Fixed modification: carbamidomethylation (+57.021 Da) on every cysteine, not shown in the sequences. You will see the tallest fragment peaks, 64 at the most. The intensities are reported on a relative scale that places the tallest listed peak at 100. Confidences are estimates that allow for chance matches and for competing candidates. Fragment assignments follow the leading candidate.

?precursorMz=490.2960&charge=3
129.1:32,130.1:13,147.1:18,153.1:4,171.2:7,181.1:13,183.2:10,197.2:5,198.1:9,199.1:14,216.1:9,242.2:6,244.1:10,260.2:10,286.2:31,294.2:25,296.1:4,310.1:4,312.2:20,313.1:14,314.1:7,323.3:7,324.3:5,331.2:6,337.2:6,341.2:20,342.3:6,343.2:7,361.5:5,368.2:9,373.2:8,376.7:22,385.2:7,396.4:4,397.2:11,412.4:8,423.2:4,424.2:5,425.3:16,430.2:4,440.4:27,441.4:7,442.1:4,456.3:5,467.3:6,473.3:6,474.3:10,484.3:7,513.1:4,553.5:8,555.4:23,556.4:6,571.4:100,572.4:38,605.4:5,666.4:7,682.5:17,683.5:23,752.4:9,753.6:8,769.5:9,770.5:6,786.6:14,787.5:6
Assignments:
147.1	y1
260.2	y2
474.3	y4
571.4	y5
286.2	y5(2+)
786.6	y7
440.4	b4
555.4	b5
683.5	b6
129.1	y1-H2O
682.5	y6-NH3
769.5	y7-NH3
323.3	b3-H2O
666.4	b6-NH3
376.7	b7-H2O(2+)
412.4	a4
341.2	b3 or y6-H2O(2+)
441.4	b4 13C
556.4	b5 13C
572.4	y5 13C
787.5	y7 13C
First choice: KIVVDQSQPTLIK [almost certain]
Modifications: none
Elemental formula: C66H117N17O20
Calculated mass: 1467.8661 Da
Precursor error: +0.1 ppm
Matched intensity: 56%
Bond coverage: 7 of 12
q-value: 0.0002
Protein: Amidinotransferase (gatm, A0A1S1P0T0)
Protein positions: 344-356
Residues the ladder does not order: K1-V4, S7-Q8, T10-L11

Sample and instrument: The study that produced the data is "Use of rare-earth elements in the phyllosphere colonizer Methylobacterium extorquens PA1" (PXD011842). Biological source: Methylorubrum extorquens PA1. Proteins were subjected to digestion with trypsin. Instrument: Orbitrap Fusion, HCD. Fragment m/z values are accurate only to about 0.5.